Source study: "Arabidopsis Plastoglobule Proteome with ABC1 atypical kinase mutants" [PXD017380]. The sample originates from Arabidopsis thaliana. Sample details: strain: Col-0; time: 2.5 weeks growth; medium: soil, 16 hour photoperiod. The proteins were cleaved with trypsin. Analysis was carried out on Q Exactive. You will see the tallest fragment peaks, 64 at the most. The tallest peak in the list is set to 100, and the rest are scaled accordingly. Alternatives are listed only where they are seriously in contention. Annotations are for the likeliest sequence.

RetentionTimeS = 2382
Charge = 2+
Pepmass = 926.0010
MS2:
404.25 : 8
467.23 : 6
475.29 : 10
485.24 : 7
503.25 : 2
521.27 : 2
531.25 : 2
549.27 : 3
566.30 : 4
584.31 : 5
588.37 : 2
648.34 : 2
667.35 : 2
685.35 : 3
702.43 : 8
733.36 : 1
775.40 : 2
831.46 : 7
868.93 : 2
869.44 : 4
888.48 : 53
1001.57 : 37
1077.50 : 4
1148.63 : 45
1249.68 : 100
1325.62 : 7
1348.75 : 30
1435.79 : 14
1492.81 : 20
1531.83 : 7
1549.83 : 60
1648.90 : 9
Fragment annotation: 404.25 is y4 | 475.29 is y5 | 485.24 is b6-H2O | 503.25 is b6 | 584.31 is b7-H2O | 588.37 is y6 | 685.35 is b8-H2O | 831.46 is y8 | 888.48 is y9 | 1001.57 is y10 | 1148.63 is y11 | 1249.68 is y12 | 1348.75 is y13 | 1435.79 is y14 | 1492.81 is y15 | 1531.83 is y16-H2O | 1549.83 is y16 | 1648.90 is y17
Best candidate: TTVGGSVTFLGENIATGVK [firm, 99%]
PTMs: none | Formula: C81H135N21O28 | Precursor mass error: +4.8 ppm | Bond coverage: 13 of 18